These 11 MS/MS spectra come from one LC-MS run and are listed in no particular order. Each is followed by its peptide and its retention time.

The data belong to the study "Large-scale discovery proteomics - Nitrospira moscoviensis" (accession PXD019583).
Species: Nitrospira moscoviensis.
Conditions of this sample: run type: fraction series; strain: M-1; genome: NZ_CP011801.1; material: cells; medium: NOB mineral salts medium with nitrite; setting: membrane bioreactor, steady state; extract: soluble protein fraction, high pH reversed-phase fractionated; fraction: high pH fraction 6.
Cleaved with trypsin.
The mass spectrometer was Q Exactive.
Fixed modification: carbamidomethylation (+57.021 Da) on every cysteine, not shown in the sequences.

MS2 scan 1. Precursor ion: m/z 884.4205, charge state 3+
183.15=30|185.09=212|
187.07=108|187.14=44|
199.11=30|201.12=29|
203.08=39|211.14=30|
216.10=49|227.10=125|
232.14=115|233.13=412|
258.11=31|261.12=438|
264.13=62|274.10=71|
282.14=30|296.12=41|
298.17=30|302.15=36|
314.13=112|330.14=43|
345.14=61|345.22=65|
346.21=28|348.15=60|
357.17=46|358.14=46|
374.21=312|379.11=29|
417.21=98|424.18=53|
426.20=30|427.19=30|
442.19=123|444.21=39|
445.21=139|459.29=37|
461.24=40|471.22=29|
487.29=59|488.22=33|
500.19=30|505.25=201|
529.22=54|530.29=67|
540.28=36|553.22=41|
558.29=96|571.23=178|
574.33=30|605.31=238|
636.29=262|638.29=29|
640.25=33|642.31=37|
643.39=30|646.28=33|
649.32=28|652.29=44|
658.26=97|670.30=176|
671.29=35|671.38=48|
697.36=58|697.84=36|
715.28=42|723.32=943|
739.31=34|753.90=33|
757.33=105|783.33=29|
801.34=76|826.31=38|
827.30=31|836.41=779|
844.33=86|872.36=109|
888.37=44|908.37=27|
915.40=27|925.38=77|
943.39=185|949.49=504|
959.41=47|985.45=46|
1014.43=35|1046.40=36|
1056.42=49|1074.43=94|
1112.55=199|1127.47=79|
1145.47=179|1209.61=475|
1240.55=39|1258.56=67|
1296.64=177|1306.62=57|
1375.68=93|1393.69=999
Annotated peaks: 232.14 -> y2+, 345.22 -> y3+, 505.25 -> y4+, 636.29 -> y5+, 723.32 -> y6+, 836.41 -> y7+, 949.49 -> y8+, 1112.55 -> y9+, 1209.61 -> y10+, 605.31 -> y10++, 1296.64 -> y11+, 1393.69 -> y12+, 753.90 -> y13++, 187.07 -> b2+, 274.10 -> b3+, 500.19 -> b5+, 715.28 -> b7+, 844.33 -> b8+, 943.39 -> b9+, 1074.43 -> b10+, 1145.47 -> b11+, 1258.56 -> b12+, 488.22 -> y4-NH3+, 1375.68 -> y12-H2O+, 826.31 -> b8-H2O+, 827.30 -> b8-NH3+, 925.38 -> b9-H2O+, 1056.42 -> b10-H2O+, 1127.47 -> b11-H2O+, 1240.55 -> b12-H2O+, 915.40 -> a9+, 183.15 -> internal IP-CO, 185.09 -> internal SP, 199.11 -> internal PE-CO, 201.12 -> internal LS, 203.08 -> internal MA, 211.14 -> internal IP, 216.10 -> internal SQ, 227.10 -> internal PE, 233.13 -> internal PY-CO, 258.11 -> internal QE, 261.12 -> internal PY, 264.13 -> internal PSP-H2O, 282.14 -> internal PSP, 296.12 -> internal ESP-H2O, 298.17 -> internal IPS, 302.15 -> internal VMA, 314.13 -> internal ESP, 330.14 -> internal SPY-H2O, 345.14 -> internal ESQ, 348.15 -> internal SPY, 357.17 -> internal QEV, 374.21 -> internal PYL, 379.11 -> internal SMC, 442.19 -> internal PESQ, 444.21 -> internal SQEV, 445.21 -> internal PSPY, 461.24 -> internal SPYL, 487.29 -> internal PYLL, 558.29 -> internal PSPYL, 571.23 -> internal PESQE, 670.30 -> internal PESQEV, 671.38 -> internal PSPYLL
Match: GESPESQEVMAIPSPYLLSMCIGR (99%)
Elution time: 100.9 minutes

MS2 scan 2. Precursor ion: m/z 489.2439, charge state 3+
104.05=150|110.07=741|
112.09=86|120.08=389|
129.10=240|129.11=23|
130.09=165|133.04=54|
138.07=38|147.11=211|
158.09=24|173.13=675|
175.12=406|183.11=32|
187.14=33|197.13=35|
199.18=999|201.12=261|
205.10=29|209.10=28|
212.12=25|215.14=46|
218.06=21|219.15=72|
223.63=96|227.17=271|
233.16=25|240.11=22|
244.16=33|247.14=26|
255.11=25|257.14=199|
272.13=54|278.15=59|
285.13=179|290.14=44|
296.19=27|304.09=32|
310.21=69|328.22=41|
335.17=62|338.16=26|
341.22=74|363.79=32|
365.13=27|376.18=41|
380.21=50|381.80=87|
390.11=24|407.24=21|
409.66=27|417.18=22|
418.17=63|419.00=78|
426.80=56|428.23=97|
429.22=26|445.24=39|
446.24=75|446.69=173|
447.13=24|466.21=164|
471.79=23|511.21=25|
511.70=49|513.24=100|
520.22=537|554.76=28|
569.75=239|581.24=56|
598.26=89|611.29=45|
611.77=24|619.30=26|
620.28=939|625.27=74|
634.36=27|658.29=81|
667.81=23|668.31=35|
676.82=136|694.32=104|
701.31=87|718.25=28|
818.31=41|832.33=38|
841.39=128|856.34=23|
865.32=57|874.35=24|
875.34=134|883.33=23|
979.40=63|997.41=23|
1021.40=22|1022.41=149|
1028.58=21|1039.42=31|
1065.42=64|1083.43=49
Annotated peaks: 175.12 -> y1+, 290.14 -> y2+, 446.24 -> y3+, 223.63 -> y3++, 338.16 -> y6++, 418.17 -> y7++, 446.69 -> y8++, 520.22 -> y9++, 569.75 -> y10++, 620.28 -> y11++, 676.82 -> y12++, 227.17 -> b2+, 328.22 -> b3+, 158.09 -> y1-NH3+, 272.13 -> y2-H2O+, 428.23 -> y3-H2O+, 429.22 -> y3-NH3+, 658.29 -> y6-NH3+, 818.31 -> y7-NH3+, 409.66 -> y7-NH3++, 875.34 -> y8-NH3+, 1022.41 -> y9-NH3+, 511.21 -> y9-H2O++, 511.70 -> y9-NH3++, 611.77 -> y11-NH3++, 667.81 -> y12-H2O++, 668.31 -> y12-NH3++, 310.21 -> b3-H2O+, 199.18 -> a2+, 173.13 -> internal TV-CO, 183.11 -> internal TV-H2O, 187.14 -> internal IT-CO, 197.13 -> internal IT-H2O, 201.12 -> internal TV, 205.10 -> internal FG, 215.14 -> internal IT, 218.06 -> internal GC, 219.15 -> internal VF-CO, 247.14 -> internal VF, 365.13 -> internal FGC, 390.11 -> internal CGGD, 112.09 -> R-NH3 immonium, 120.08 -> F immonium, 129.11 -> R immonium, 133.04 -> C(cam) immonium
Match: IITVFGCGGDRDR (99%)
Elution time: 39.9 minutes

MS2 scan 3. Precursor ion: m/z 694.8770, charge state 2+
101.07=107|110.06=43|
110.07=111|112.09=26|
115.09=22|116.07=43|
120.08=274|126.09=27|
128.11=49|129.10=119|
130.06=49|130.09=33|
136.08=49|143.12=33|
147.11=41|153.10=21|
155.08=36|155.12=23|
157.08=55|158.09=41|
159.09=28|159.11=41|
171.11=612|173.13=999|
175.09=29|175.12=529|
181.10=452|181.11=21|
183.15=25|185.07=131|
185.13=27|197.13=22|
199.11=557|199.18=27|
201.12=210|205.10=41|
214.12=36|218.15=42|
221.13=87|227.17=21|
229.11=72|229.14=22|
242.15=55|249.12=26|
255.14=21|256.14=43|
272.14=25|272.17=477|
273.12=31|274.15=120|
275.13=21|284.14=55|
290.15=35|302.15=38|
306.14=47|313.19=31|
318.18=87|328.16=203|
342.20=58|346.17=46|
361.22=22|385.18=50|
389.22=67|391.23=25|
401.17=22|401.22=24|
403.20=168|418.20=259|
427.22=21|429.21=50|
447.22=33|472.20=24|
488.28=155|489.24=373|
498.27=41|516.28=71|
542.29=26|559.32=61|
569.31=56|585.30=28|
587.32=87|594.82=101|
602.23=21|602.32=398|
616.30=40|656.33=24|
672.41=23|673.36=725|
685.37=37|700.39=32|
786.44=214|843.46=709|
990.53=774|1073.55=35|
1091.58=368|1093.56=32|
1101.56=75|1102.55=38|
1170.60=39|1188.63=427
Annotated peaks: 175.12 -> y1+, 290.15 -> y2+, 418.20 -> y4+, 489.24 -> y5+, 602.32 -> y6+, 673.36 -> y7+, 786.44 -> y8+, 843.46 -> y9+, 990.53 -> y10+, 1091.58 -> y11+, 1188.63 -> y12+, 594.82 -> y12++, 201.12 -> b2+, 158.09 -> y1-NH3+, 273.12 -> y2-NH3+, 401.17 -> y4-NH3+, 656.33 -> y7-NH3+, 585.30 -> b6-H2O+, 173.13 -> a2+, 143.12 -> internal GL-CO, 171.11 -> internal GL, 181.10 -> internal PT-H2O, 185.13 -> internal LA, 197.13 -> internal VP, 199.11 -> internal PT, 205.10 -> internal FG, 221.13 -> internal TF-CO, 242.15 -> internal GLA, 249.12 -> internal TF, 306.14 -> internal TFG, 313.19 -> internal ALAG, 318.18 -> internal FGL, 328.16 -> internal PTF-H2O, 346.17 -> internal PTF, 389.22 -> internal FGLA, 403.20 -> internal PTFG, 516.28 -> internal PTFGL, 587.32 -> internal PTFGLA, 112.09 -> R-NH3 immonium, 120.08 -> F immonium
Match: TVPTFGLALAGADR (99%)
Elution time: 72.2 minutes

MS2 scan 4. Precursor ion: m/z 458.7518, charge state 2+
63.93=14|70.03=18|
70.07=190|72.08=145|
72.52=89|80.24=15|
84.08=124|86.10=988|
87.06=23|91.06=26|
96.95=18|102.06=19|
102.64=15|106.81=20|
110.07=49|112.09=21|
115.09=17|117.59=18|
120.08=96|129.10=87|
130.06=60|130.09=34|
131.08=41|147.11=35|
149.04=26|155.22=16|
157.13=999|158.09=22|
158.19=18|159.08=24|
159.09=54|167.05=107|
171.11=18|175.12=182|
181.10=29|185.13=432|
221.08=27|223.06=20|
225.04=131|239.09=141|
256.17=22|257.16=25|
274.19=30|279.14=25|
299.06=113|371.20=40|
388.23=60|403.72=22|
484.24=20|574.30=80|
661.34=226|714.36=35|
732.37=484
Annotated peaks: 175.12 -> y1+, 274.19 -> y2+, 388.23 -> y3+, 574.30 -> y4+, 661.34 -> y5+, 732.37 -> y6+, 185.13 -> b2+, 256.17 -> b3+, 158.09 -> y1-NH3+, 257.16 -> y2-NH3+, 371.20 -> y3-NH3+, 279.14 -> y4-NH3++, 714.36 -> y6-H2O+, 157.13 -> a2+, 131.08 -> internal AS-CO, 159.08 -> internal AS, 72.08 -> V immonium, 86.10 -> L/I immonium, 87.06 -> N immonium, 112.09 -> R-NH3 immonium, 159.09 -> W immonium
Match: ALASWNVR (99%)
Elution time: 38.3 minutes

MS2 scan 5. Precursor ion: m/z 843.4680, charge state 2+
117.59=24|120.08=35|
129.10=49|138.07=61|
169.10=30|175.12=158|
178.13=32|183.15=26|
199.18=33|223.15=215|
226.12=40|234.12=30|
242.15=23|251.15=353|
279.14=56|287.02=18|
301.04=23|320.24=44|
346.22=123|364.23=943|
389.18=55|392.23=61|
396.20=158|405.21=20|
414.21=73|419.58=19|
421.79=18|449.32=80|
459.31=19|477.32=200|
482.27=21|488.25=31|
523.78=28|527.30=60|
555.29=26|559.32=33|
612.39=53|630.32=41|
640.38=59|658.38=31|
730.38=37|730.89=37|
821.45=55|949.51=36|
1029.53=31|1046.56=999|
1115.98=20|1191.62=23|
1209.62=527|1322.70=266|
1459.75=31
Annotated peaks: 175.12 -> y1+, 559.32 -> y5+, 658.38 -> y6+, 821.45 -> y7+, 949.51 -> y8+, 1046.56 -> y9+, 523.78 -> y9++, 1209.62 -> y10+, 1322.70 -> y11+, 1459.75 -> y12+, 730.38 -> y12++, 364.23 -> b3+, 477.32 -> b4+, 640.38 -> b5+, 1029.53 -> y9-NH3+, 1191.62 -> y10-H2O+, 346.22 -> b3-H2O+, 459.31 -> b4-H2O+, 199.18 -> a2+, 449.32 -> a4+, 612.39 -> a5+, 223.15 -> internal LH-CO, 226.12 -> internal PQ, 242.15 -> internal VAA, 251.15 -> internal LH, 389.18 -> internal YPQ, 405.21 -> internal YVAA, 414.21 -> internal HLY, 488.25 -> internal PQYV, 527.30 -> internal LHLY, 630.32 -> internal PQYVAA, 730.89 -> y12++ M+1
Match: LLHLYPQYVAAIER (99%)
Elution time: 68.7 minutes

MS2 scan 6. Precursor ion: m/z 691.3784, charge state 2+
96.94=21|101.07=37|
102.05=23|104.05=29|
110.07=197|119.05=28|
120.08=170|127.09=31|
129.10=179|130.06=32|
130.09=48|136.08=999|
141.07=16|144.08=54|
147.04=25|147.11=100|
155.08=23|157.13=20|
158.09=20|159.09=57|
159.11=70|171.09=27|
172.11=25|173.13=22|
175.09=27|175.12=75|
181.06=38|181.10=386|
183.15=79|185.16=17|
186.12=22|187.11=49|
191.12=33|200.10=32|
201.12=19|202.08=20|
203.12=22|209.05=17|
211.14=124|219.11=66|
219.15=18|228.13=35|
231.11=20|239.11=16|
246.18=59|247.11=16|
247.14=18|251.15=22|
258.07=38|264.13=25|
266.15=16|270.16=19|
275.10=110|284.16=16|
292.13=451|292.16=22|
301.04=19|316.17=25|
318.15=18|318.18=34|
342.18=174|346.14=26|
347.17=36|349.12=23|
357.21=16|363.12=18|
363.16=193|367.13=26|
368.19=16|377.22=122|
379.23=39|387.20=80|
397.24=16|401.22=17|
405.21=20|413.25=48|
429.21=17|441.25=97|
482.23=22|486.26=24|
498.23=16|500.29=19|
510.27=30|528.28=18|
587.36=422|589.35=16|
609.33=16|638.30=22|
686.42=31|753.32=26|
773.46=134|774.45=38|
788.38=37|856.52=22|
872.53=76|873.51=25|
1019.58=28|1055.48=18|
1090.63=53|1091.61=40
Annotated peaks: 147.11 -> y1+, 246.18 -> y2+, 377.22 -> y3+, 587.36 -> y5+, 686.42 -> y6+, 773.46 -> y7+, 872.53 -> y8+, 1019.58 -> y9+, 1090.63 -> y10+, 292.13 -> b2+, 363.16 -> b3+, 129.10 -> y1-H2O+, 130.09 -> y1-NH3+, 275.10 -> b2-NH3+, 346.14 -> b3-NH3+, 264.13 -> a2+, 159.11 -> internal VS-CO, 172.11 -> internal QA-CO, 183.15 -> internal PI-CO, 187.11 -> internal VS, 191.12 -> internal AF-CO, 200.10 -> internal QA, 203.12 -> internal MV-CO, 211.14 -> internal PI, 219.11 -> internal AF, 219.15 -> internal FV-CO, 231.11 -> internal MV, 247.14 -> internal FV, 266.15 -> internal SVP-H2O, 284.16 -> internal SVP, 318.18 -> internal AFV, 342.18 -> internal PIM, 347.17 -> internal QAF, 397.24 -> internal SVPI, 405.21 -> internal AFVS, 441.25 -> internal VPIM, 101.07 -> Q immonium, 104.05 -> M immonium, 120.08 -> F immonium, 136.08 -> Y immonium
Match: YQAFVSVPIMVK (99%)
Elution time: 74.0 minutes

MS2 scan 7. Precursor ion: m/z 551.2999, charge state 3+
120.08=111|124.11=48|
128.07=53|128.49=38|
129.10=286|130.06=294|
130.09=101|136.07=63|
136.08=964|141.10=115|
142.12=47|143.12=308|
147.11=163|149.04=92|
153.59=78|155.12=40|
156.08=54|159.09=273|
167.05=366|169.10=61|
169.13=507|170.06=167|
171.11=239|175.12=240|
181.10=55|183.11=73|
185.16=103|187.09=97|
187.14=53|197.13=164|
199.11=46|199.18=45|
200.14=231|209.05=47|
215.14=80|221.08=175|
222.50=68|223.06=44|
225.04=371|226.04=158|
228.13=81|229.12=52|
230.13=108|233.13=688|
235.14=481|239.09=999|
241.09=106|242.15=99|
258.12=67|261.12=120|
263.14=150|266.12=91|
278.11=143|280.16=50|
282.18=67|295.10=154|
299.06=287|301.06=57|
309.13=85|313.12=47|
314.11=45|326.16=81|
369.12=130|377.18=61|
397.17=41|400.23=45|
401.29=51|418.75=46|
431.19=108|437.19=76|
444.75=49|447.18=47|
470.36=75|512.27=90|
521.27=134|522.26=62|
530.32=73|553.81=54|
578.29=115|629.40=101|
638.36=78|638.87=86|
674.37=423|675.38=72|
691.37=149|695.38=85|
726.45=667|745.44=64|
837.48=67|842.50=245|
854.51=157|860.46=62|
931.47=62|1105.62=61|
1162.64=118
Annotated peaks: 175.12 -> y1+, 401.29 -> y3+, 530.32 -> y4+, 629.40 -> y5+, 726.45 -> y6+, 854.51 -> y7+, 1105.62 -> y9+, 1162.64 -> y10+, 638.36 -> y11++, 695.38 -> y12++, 263.14 -> b2+, 377.18 -> b3+, 837.48 -> y7-NH3+, 418.75 -> y7-H2O++, 235.14 -> a2+, 309.13 -> internal GNH, 437.19 -> internal GNHQ, 136.08 -> Y immonium, 638.87 -> y11++ M+1
Match: VYNIGNHQPVELLR (99%)
Elution time: 53.2 minutes

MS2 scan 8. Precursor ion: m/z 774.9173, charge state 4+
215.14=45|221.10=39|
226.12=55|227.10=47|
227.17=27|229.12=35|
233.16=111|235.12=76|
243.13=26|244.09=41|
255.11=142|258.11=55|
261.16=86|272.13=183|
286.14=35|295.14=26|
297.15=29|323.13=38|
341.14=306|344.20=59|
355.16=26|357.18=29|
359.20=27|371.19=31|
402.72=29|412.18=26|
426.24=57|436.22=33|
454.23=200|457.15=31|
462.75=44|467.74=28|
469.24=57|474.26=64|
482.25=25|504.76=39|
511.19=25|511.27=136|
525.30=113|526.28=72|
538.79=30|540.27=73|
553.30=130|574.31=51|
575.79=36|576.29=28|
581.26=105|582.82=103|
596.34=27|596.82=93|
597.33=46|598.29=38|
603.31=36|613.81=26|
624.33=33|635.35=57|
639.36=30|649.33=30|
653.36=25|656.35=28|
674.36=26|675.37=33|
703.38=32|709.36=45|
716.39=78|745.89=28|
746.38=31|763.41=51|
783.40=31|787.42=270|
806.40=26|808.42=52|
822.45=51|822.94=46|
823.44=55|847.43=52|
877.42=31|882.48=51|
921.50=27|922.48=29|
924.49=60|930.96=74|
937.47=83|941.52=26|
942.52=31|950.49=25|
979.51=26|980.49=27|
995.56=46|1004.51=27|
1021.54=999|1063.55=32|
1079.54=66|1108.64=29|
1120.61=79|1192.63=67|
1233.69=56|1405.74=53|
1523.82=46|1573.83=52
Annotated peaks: 474.26 -> y4+, 603.31 -> y5+, 716.39 -> y6+, 787.42 -> y7+, 924.49 -> y8+, 462.75 -> y8++, 1021.54 -> y9+, 511.27 -> y9++, 1120.61 -> y10+, 1233.69 -> y11+, 1405.74 -> y13+, 703.38 -> y13++, 1573.83 -> y15+, 822.94 -> y16++, 942.52 -> y27+++, 272.13 -> b2+, 581.26 -> b5+, 709.36 -> b6+, 822.45 -> b7+, 937.47 -> b8+, 469.24 -> b8++, 504.76 -> b9++, 1079.54 -> b10+, 540.27 -> b10++, 1192.63 -> b11+, 596.82 -> b11++, 653.36 -> b12++, 1523.82 -> b14+, 1004.51 -> y9-NH3+, 255.11 -> b2-NH3+, 402.72 -> b7-H2O++, 215.14 -> internal LE-CO, 226.12 -> internal PAG, 227.17 -> internal IL, 229.12 -> internal LD, 233.16 -> internal LF-CO, 235.12 -> internal PH, 243.13 -> internal LE, 244.09 -> internal AGD, 258.11 -> internal DAA, 261.16 -> internal LF, 286.14 -> internal GDL, 297.15 -> internal APAG, 341.14 -> internal PAGD, 357.18 -> internal AGDL, 371.19 -> internal LDAA, 454.23 -> internal PAGDL, 553.30 -> internal PAGDLV, 823.44 -> y16++ M+1
Match: DRPPDKLDAAILFAPAGDLVPHALEALDR (99%)
Elution time: 100.9 minutes

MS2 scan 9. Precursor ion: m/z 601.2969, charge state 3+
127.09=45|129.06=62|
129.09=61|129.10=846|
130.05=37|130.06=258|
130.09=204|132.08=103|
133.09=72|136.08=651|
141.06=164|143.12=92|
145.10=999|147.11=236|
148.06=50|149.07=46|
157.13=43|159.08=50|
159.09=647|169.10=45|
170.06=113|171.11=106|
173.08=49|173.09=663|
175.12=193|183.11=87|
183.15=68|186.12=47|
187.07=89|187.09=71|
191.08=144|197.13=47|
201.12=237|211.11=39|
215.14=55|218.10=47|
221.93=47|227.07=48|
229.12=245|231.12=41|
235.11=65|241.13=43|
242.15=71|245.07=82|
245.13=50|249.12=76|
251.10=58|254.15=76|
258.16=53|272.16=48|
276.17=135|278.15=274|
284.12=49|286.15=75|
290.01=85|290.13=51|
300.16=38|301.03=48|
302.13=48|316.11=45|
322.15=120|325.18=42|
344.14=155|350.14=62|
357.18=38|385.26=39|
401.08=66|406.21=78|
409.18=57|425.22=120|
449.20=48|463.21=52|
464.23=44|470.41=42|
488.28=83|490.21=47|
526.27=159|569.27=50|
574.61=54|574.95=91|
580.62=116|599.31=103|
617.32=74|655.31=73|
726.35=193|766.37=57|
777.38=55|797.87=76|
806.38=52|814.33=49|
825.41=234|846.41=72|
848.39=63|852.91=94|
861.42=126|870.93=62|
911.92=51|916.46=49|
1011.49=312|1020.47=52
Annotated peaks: 147.11 -> y1+, 278.15 -> y2+, 425.22 -> y3+, 526.27 -> y4+, 655.31 -> y5+, 726.35 -> y6+, 825.41 -> y7+, 1011.49 -> y8+, 173.09 -> b2+, 272.16 -> b3+, 129.10 -> y1-H2O+, 130.09 -> y1-NH3+, 254.15 -> b3-H2O+, 145.10 -> a2+, 284.12 -> internal AET-H2O, 300.16 -> internal AVE, 302.13 -> internal AET, 344.14 -> internal VED, 449.20 -> internal AETF, 159.09 -> W immonium
Match: TAVEDFKWVAETFMK (99%)
Elution time: 97.7 minutes

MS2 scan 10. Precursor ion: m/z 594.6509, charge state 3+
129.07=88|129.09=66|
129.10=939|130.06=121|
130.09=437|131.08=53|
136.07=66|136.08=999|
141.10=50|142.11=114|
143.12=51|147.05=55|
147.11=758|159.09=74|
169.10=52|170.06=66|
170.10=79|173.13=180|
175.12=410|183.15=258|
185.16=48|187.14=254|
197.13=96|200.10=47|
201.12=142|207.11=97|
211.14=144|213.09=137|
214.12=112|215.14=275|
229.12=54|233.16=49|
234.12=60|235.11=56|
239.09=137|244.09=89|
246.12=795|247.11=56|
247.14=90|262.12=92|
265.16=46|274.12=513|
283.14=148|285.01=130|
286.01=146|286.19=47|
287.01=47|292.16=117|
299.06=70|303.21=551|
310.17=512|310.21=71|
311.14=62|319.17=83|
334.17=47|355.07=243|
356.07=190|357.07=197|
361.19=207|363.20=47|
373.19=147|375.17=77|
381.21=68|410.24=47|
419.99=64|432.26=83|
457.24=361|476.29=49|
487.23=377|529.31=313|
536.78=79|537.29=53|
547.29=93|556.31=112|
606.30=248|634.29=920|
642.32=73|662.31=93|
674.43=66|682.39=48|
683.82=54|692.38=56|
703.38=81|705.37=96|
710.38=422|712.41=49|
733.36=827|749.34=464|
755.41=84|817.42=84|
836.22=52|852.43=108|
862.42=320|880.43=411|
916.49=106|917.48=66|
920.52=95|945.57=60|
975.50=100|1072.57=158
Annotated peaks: 175.12 -> y1+, 303.21 -> y2+, 547.29 -> y4+, 662.31 -> y5+, 749.34 -> y6+, 375.17 -> y6++, 862.42 -> y7+, 975.50 -> y8+, 1072.57 -> y9+, 536.78 -> y9++, 363.20 -> b3+, 476.29 -> b4+, 710.38 -> b6+, 920.52 -> b8+, 286.19 -> y2-NH3+, 692.38 -> b6-H2O+, 682.39 -> a6+
Match: KFSLSFPLLSDEDKR (99%)
Elution time: 69.0 minutes

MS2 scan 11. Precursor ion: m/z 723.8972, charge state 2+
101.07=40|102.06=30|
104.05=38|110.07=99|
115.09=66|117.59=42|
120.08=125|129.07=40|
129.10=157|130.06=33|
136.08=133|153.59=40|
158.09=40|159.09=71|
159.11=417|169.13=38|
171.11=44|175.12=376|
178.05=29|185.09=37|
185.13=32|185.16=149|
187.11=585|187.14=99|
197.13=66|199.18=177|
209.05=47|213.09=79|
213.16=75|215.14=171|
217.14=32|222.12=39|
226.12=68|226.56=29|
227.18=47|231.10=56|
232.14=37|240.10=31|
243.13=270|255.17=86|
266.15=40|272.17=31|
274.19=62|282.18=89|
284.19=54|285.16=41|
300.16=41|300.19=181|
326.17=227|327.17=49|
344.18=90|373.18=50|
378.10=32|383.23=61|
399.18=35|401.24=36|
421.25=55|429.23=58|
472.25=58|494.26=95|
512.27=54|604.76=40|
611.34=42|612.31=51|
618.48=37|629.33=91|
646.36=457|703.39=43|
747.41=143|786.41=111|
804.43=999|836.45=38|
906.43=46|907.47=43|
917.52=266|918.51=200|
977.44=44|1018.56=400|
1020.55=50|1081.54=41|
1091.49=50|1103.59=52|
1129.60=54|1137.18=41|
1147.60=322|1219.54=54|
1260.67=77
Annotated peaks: 175.12 -> y1+, 274.19 -> y2+, 421.25 -> y3+, 646.36 -> y5+, 747.41 -> y6+, 804.43 -> y7+, 917.52 -> y8+, 1018.56 -> y9+, 1147.60 -> y10+, 187.11 -> b2+, 300.19 -> b3+, 429.23 -> b4+, 158.09 -> y1-NH3+, 629.33 -> y5-NH3+, 786.41 -> y7-H2O+, 1129.60 -> y10-H2O+, 282.18 -> b3-H2O+, 512.27 -> b5-H2O+, 159.11 -> a2+, 171.11 -> internal LG, 185.16 -> internal VI-CO, 187.14 -> internal TL-CO, 197.13 -> internal TL-H2O, 213.09 -> internal ET-H2O, 213.16 -> internal VI, 215.14 -> internal TL, 226.12 -> internal PQ, 231.10 -> internal ET, 243.13 -> internal IE, 326.17 -> internal IET-H2O, 344.18 -> internal IET, 373.18 -> internal PQF, 472.25 -> internal PQFV, 101.07 -> Q immonium, 102.06 -> E immonium, 120.08 -> F immonium
Match: SVIETLGTPQFVR (99%)
Elution time: 68.0 minutes